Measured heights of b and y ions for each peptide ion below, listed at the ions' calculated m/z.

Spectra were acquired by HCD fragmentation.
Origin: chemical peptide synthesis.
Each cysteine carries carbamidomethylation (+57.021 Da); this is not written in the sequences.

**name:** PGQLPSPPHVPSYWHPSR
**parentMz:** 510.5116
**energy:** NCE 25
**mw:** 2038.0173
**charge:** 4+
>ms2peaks
(155.081 303) b2, (175.119 123) y1, (283.140 551) b3, (359.204 508) y3,
(396.224 348) b4, (456.240 350) b9^2, (487.246 1000) y12^3, (493.277 134) b5,
(496.263 348) y4, (515.249 645) y8^2, (516.257 209) y13^3, (548.607 581) y14^3,
(564.783 146) y9^2, (580.309 193) b6, (586.302 145) y15^3, (633.312 202) y10^2,
(681.839 248) y11^2, (682.342 184) y5, (730.365 337) y12^2, (822.408 323) y14^2,
(1029.490 232) y8

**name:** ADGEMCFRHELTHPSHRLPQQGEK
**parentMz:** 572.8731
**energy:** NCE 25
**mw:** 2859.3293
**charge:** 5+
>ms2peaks
(147.113 319) y1, (187.071 839) b2, (244.093 207) b3, (373.135 66) b4,
(426.230 1000) y11^3, (483.208 71) b12^3, (543.294 89) y14^3, (590.315 530) y10^2,
(638.841 546) y11^2, (786.394 188) y19^3, (792.838 158) b13^2, (814.437 211) y14^2,
(830.074 137) y20^3, (884.880 232) b15^2

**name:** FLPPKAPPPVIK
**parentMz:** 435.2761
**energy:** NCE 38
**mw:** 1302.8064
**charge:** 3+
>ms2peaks
(147.113 401) y1, (260.197 291) y2, (261.160 57) b2, (277.189 125) y5^2,
(325.715 177) y6^2, (327.702 43) b6^2, (358.213 292) b3, (359.265 44) y3,
(376.229 112) b7^2, (424.755 62) b8^2, (425.281 146) y8^2, (455.265 98) b4,
(456.318 347) y4, (473.808 52) y9^2, (522.334 47) y10^2, (553.371 1000) y5,
(650.424 411) y6, (654.397 63) b6, (721.461 97) y7

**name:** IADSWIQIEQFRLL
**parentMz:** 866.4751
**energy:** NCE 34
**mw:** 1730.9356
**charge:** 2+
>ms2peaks
(185.128 174) b2, (245.186 18) y2, (300.155 158) b3, (387.187 137) b4,
(401.287 136) y3, (548.355 182) y4, (573.267 158) b5, (676.414 250) y5,
(686.351 35) b6, (805.457 505) y6, (814.409 39) b7, (918.541 473) y7,
(927.493 9) b8, (1046.599 1000) y8, (1159.683 732) y9, (1345.763 192) y10,
(1432.795 119) y11, (1547.822 128) y12, (1618.859 57) y13

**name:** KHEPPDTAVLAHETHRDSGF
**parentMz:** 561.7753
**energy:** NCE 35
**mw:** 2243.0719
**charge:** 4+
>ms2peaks
(166.086 257) y1, (198.106 19) b3^2, (223.108 49) y2, (246.632 174) b4^2,
(266.161 237) b2, (295.158 148) b5^2, (310.140 322) y3, (352.672 424) b6^2,
(359.667 33) y6^2, (362.497 14) y9^3, (386.176 38) y10^3, (395.204 467) b3,
(403.196 276) b7^2, (410.191 91) y7^2, (423.871 65) y11^3, (438.714 235) b8^2,
(456.893 64) y12^3, (474.712 42) y8^2, (480.572 11) y13^3, (488.248 74) b9^2,
(492.257 172) b4, (514.255 20) y14^3, (543.242 1000) y9^2, (578.760 792) y10^2,
(581.268 179) y5, (584.948 47) y16^3, (617.299 149) y17^3, (635.302 901) y11^2,
(684.836 692) y12^2, (704.336 159) b6, (713.360 16) b13^2, (718.327 206) y6,
(720.355 428) y13^2, (770.879 238) y14^2, (805.384 80) b7, (819.374 483) y7,
(828.392 122) y15^2, (876.421 152) b8, (876.919 99) y16^2, (925.445 32) y17^2,
(948.417 367) y8, (975.489 35) b9, (1085.476 152) y9, (1156.513 121) y10,
(1269.597 38) y11

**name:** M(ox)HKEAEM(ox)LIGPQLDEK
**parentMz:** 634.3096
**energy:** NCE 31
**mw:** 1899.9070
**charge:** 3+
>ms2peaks
(147.113 185) y1, (276.155 122) y2, (285.102 74) b2, (365.193 104) y6^2,
(371.663 36) b6^2, (391.182 104) y3, (393.703 64) y7^2, (445.181 353) b7^2,
(450.245 18) y8^2, (501.723 315) b8^2, (504.266 135) y4, (542.239 26) b4,
(558.265 41) b9^2, (586.776 18) b10^2, (632.325 47) y5, (729.378 313) y6,
(742.319 66) b6, (786.399 1000) y7, (808.914 25) y14^2, (889.354 94) b7,
(899.483 281) y8, (1002.438 110) b8, (1012.567 59) y9, (1115.522 27) b9

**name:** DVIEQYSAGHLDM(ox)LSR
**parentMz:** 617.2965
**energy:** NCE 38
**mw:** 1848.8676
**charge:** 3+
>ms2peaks
(175.119 641) y1, (215.103 1000) b2, (262.151 139) y2, (328.187 109) b3,
(375.235 103) y3, (444.224 174) y7^2, (472.735 137) y8^2, (508.253 161) y9^2,
(522.270 201) y4, (551.769 302) y10^2, (633.301 250) y11^2, (637.297 281) y5,
(750.381 324) y6, (761.851 80) y13^2, (887.440 81) y7, (944.462 130) y8,
(1015.499 108) y9, (1102.531 156) y10, (1265.594 132) y11

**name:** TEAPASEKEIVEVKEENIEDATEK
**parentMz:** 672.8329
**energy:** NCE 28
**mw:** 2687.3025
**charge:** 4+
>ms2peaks
(147.113 232) y1, (231.098 788) b2, (276.155 121) y2, (302.135 502) b3,
(377.203 102) y3, (399.187 28) b4, (448.240 370) y4, (470.225 36) b5,
(563.267 209) y5, (589.265 42) y10^2, (653.312 347) y11^2, (668.344 526) y17^3,
(692.310 325) y6, (702.846 492) y12^2, (767.368 153) y13^2, (771.376 49) b21^3,
(805.394 189) y7, (814.394 75) b8, (816.902 170) y14^2, (820.078 1000) y22^3,
(863.092 258) y23^3, (873.444 57) y15^2, (919.437 193) y8, (942.465 88) b17^2,
(943.437 67) b9, (1048.479 205) y9, (1177.522 246) y10, (1305.617 49) y11

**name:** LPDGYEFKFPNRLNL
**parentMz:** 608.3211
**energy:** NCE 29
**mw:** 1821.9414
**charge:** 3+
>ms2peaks
(132.102 21) y1, (211.144 86) b2, (246.145 15) y2, (326.171 35) b3,
(359.229 6) y3, (363.716 208) y6^2, (383.193 12) b4, (437.251 109) y7^2,
(475.735 6) b8^2, (501.298 49) y8^2, (515.330 16) y4, (546.256 21) b5,
(549.269 36) b9^2, (574.832 104) y9^2, (629.373 57) y5, (639.354 62) y10^2,
(675.298 53) b6, (720.885 39) y11^2, (726.426 1000) y6, (732.867 24) b12^2,
(749.396 334) y12^2, (789.409 7) b13^2, (806.910 613) y13^2, (822.367 47) b7,
(846.431 45) b14^2, (855.436 811) y14^2, (873.494 390) y7, (950.462 47) b8,
(1001.589 85) y8, (1097.530 14) b9, (1148.657 57) y9, (1277.700 16) y10

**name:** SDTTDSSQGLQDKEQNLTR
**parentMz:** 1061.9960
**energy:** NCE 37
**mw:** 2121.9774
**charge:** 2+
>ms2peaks
(175.119 417) y1, (203.066 422) b2, (276.167 293) y2, (304.114 326) b3,
(389.251 241) y3, (405.162 95) b4, (503.294 256) y4, (520.189 94) b5,
(607.221 87) b6, (631.352 630) y5, (651.344 96) y11^2, (758.889 121) y13^2,
(760.395 604) y6, (802.405 151) y14^2, (879.333 61) b9, (888.490 1000) y7,
(960.966 93) y17^2, (1003.517 626) y8, (1131.575 756) y9, (1244.659 269) y10,
(1301.681 904) y11, (1429.739 202) y12, (1516.771 217) y13, (1603.803 109) y14,
(1718.830 110) y15

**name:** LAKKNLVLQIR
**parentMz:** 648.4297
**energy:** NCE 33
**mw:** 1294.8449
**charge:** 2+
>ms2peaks
(175.119 135) y1, (185.128 47) b2, (278.184 7) b5^2, (288.203 52) y2,
(313.223 56) b3, (416.262 72) y3, (441.318 74) b4, (492.322 185) y8^2,
(529.346 228) y4, (555.361 78) b5, (556.369 563) y9^2, (561.374 9) b10^2,
(591.888 198) y10^2, (628.414 298) y5, (668.445 44) b6, (741.498 290) y6,
(767.514 31) b7, (855.541 1000) y7, (880.598 19) b8, (983.636 603) y8,
(1008.656 16) b9, (1111.731 88) y9, (1121.740 12) b10, (1182.768 13) y10

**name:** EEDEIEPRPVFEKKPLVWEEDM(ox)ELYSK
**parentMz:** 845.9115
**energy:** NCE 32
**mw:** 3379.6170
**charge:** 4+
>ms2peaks
(147.113 363) y1, (199.108 53) y3^2, (234.145 1000) y2, (259.092 521) b2,
(374.119 188) b3, (397.208 777) y3, (503.162 253) b4, (510.292 333) y4,
(616.246 81) b5, (639.335 245) y5, (673.284 62) y10^2, (786.370 254) y6,
(847.102 129) y20^3, (879.452 735) y21^3, (891.935 91) y14^2, (922.467 302) y22^3,
(960.161 263) y23^3, (1020.503 344) y16^2, (1030.440 540) y8, (1041.518 288) y25^3,
(1159.482 439) y9, (1345.562 604) y10, (1444.630 200) y11, (1654.767 255) y13

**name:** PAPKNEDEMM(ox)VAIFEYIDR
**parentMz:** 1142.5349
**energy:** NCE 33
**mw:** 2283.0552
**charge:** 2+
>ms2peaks
(169.097 199) b2, (175.119 678) y1, (290.146 114) y2, (403.230 150) y3,
(508.288 106) b5, (566.293 388) y4, (637.330 107) b6, (695.336 187) y5,
(752.357 141) b7, (842.404 638) y6, (881.400 41) b8, (955.488 368) y7,
(1009.964 87) y16^2, (1058.490 1000) y17^2, (1094.008 110) y18^2, (1125.594 365) y9,
(1403.670 91) y11, (1532.712 40) y12